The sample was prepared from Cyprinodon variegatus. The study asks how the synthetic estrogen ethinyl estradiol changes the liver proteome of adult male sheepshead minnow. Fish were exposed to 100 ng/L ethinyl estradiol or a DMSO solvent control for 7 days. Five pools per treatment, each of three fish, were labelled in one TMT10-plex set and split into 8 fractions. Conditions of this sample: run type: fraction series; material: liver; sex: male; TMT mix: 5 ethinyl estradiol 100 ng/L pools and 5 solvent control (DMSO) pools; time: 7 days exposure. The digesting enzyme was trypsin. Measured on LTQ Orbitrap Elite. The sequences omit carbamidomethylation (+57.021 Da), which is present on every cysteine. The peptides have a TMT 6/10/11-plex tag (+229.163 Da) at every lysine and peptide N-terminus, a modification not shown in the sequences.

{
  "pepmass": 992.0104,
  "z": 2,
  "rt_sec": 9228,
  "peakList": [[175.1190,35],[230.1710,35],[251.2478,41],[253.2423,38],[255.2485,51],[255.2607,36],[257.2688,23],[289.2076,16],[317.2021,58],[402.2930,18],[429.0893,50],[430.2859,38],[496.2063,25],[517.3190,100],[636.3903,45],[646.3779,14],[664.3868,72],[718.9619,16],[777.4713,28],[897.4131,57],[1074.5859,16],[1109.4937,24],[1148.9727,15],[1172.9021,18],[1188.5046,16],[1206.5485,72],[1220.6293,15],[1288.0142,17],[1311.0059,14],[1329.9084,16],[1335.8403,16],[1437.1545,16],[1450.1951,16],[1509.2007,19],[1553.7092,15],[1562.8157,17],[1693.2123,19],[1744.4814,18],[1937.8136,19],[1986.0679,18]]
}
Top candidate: SISFIPPDGEYELMR (prob. 99%)
Mods: only the fixed ones
Elemental formula: C87[13C]4H140N19[15N]O27S
Bond coverage: 8 of 14
Neutral mass: 1982.006 Da
Residues the ladder does not order: P7-D8, G9-M14
Identified fragments:
- 175.12: y1
- 230.17: intact tag
- 289.21: a1
- 317.20: b1
- 402.29: a2
- 430.29: b2
- 496.21: internal PPDGE
- 517.32: b3
- 636.39: a4
- 646.38: b4-H2O
- 664.39: b4
- 777.47: b5
- 897.41: y7
- 1109.49: y9
- 1206.55: y10